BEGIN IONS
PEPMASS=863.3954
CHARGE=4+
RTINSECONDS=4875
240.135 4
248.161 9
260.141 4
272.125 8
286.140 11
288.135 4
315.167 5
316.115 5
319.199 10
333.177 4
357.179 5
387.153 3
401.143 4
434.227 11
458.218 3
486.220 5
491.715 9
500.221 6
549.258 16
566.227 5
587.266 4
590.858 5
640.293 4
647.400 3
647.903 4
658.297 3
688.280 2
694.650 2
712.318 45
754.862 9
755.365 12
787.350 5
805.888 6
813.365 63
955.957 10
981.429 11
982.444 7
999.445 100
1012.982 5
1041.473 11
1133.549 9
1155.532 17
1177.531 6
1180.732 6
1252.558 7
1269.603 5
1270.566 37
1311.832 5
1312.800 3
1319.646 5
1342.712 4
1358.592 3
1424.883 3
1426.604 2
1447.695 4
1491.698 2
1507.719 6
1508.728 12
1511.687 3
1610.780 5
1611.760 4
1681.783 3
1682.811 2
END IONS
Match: AVDAETAEKAFK(+58.01)QYANDNGVDGVWTYDDATK (confidence 0.70) or something else (confidence 0.30)
Neutral mass: 3449.552 Da
Explained peaks:
248.161 → y2
319.199 → y3
434.227 → y4
549.258 → y5
712.318 → y6
813.365 → y7
999.445 → y8
500.221 → y8++
1155.532 → y10
1270.566 → y11
286.140 → b3
357.179 → b4
486.220 → b5
587.266 → b6
658.297 → b7
787.350 → b8
458.218 → b9++
1133.549 → b11
1319.646 → b12
1447.695 → b13
1610.780 → b14
805.888 → b14++
1681.783 → b15
955.957 → b17++
1012.982 → b18++
1041.473 → b19++
694.650 → b19+++
981.429 → y8-H2O
491.715 → y8-NH3++
1252.558 → y11-H2O
640.293 → b7-H2O
260.141 → internal WT-CO
272.125 → internal GVD
288.135 → internal WT
315.167 → internal K(+58.01)Q
316.115 → internal DAE
401.143 → internal NDNG
566.227 → internal WTYD

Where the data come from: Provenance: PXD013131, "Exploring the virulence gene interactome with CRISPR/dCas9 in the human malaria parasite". The specimen is from Plasmodium falciparum 3D7. Recorded for this sample: strain: 3D7. enzyme=trypsin. Fragmentation by HCD; spectra measured on Q Exactive HF-X.